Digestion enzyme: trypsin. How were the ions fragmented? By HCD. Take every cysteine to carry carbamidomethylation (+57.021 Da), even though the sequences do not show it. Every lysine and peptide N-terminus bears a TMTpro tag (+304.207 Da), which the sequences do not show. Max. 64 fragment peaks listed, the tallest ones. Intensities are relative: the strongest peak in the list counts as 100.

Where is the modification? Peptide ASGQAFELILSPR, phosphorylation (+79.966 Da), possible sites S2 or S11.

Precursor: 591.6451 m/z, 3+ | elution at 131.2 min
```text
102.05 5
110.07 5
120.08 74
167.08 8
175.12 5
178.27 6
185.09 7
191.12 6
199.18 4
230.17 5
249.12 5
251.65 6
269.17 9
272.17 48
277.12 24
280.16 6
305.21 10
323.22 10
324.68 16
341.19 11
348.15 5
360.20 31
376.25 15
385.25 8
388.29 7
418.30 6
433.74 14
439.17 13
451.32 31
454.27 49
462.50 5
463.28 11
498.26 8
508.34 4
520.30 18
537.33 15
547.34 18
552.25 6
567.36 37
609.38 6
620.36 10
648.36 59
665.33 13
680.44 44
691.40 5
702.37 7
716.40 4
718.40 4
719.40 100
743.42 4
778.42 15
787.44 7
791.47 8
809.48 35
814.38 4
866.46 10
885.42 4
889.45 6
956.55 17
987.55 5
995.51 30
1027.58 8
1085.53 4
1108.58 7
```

Supporting ion data: b4 at 648.36, b5 at 719.40 and b7 at 995.51. Fit: S11, not S2. Result: site S11, ASGQAFELILS[Phospho]PR.

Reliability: 99%
Fragment assignments: y1 = 175.12; y2 = 272.17; y3 = 439.17; y4 = 552.25; y5 = 665.33; y6 = 778.42; b1 = 376.25; b2 = 463.28; b3 = 520.30; b4 = 648.36; b5 = 719.40; b6 = 866.46; b7 = 995.51; b8 = 1108.58; y3-H3PO4 = 341.19; y4-H3PO4 = 454.27; y5-H3PO4 = 567.36; y6-H3PO4 = 680.44; y7-H3PO4 = 809.48; y7-H2O = 889.45; y8-H3PO4 = 956.55; y9-H3PO4 = 1027.58; b5-NH3 = 702.37; a4 = 620.36; a5 = 691.40; FE-CO internal = 249.12; FE internal = 277.12; AFE internal = 348.15; E immonium = 102.05; F immonium = 120.08; cleaved tag = 305.21